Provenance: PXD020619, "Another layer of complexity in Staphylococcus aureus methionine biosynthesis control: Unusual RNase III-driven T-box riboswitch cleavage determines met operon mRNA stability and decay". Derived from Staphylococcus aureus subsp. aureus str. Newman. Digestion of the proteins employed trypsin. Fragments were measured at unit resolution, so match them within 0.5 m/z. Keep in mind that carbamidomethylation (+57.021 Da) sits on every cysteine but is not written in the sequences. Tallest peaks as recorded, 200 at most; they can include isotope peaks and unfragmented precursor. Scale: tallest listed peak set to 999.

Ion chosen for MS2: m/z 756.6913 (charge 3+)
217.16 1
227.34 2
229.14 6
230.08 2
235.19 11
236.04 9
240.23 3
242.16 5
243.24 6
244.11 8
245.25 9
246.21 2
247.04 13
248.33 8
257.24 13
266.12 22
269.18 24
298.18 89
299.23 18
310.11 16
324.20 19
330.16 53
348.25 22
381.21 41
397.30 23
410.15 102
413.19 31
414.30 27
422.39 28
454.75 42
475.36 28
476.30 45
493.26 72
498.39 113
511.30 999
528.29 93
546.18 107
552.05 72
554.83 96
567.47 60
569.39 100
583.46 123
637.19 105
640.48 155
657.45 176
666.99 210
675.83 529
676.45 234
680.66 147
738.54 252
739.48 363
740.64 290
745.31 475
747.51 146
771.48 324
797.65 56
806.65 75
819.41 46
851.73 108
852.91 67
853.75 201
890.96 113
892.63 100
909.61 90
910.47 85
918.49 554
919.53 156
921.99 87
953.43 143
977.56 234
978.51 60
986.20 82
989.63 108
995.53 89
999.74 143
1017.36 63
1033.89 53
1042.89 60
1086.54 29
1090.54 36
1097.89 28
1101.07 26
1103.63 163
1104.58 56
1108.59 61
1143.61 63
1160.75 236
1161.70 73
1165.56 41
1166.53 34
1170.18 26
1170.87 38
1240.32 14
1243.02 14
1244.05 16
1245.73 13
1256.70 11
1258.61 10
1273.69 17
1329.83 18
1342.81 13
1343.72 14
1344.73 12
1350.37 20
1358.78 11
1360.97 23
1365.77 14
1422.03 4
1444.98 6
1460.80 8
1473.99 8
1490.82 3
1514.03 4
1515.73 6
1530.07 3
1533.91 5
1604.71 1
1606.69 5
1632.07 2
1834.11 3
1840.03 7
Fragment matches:
y_4-NH3: 511.30
y_7: 918.49
b_13²⁺: 675.83
y_6: 771.48
y_10: 1160.75
b_13-H2O²⁺: 666.99
y_5: 657.45
y_9: 1103.63
y_7+i: 919.53
b_12²⁺ or y_5-NH3: 640.48
b_11²⁺: 583.46
b_9²⁺: 498.39
y_15²⁺: 851.73
y_8: 989.63
b_10-H2O²⁺ or b_10-NH3²⁺: 546.18
y_11²⁺: 637.19
b_10²⁺: 554.83
y_4: 528.29
b_9: 995.53
y_2: 298.18
b_18²⁺: 986.20
b_15²⁺: 806.65
y_10+i: 1161.70
y_10-NH3: 1143.61
b_10: 1108.59
b_5: 567.47
b_15-H2O²⁺: 797.65
y_9+i: 1104.58
b_8²⁺: 454.75
b_11: 1165.56
b_11+i: 1166.53
y_9-NH3: 1086.54
y_11: 1273.69
Best candidate: VNHDTPMLSLGNAFNEDDLR[Label:13C(6)15N(4)] (secure)
Elemental formula: C89[13C]6H148N24[15N]4O34S; Monoisotopic mass: 2267.0516 Da; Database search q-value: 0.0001; Neutral mass: 2267.052 Da; Stretches of unproven order: V1-T5, P6-L8, L19-R20